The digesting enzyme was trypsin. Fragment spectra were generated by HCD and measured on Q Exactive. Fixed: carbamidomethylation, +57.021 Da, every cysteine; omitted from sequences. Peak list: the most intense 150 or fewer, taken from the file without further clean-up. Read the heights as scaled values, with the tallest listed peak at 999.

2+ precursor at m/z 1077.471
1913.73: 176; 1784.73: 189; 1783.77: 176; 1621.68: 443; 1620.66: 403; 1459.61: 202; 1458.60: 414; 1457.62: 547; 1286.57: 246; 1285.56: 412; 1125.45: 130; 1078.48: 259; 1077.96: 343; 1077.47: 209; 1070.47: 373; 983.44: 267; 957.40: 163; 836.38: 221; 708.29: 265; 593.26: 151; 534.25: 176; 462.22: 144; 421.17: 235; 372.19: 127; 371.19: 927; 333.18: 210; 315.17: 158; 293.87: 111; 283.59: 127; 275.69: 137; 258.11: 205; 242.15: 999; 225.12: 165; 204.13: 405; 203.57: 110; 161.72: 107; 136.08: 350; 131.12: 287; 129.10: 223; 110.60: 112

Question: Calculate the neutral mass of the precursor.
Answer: By the relation M = (m/z − 1.00728) × 2, M is 2152.927 Da.

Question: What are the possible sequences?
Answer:
  IQEYYGDSQSFKDMEEGK, probability 99%

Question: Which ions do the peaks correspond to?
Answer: 129.10 y1-H2O; 136.08 immonium Y; 204.13 y2; 225.12 b2-NH3; 242.15 b2; 258.11 int. QE; 315.17 y3-H2O; 333.18 y3; 371.19 b3; 372.19 b3 13C; 421.17 int. QEY; 462.22 y4; 534.25 b4; 593.26 y5; 708.29 y6; 836.38 y7; 983.44 y8; 1070.47 y9; 1077.47 p 2+; 1077.96 p 2+ 13C; 1285.56 y11; 1286.57 y11 13C; 1457.62 y13; 1620.66 y14; 1621.68 y14 13C; 1783.77 y15

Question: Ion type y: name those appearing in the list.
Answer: y2, y3, y4, y5, y6, y7, y8, y9, y11, y13, y14 and y15.

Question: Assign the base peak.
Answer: The signal at m/z 242.15 is annotated b2: the first 2 residues (IQ), charge 1+.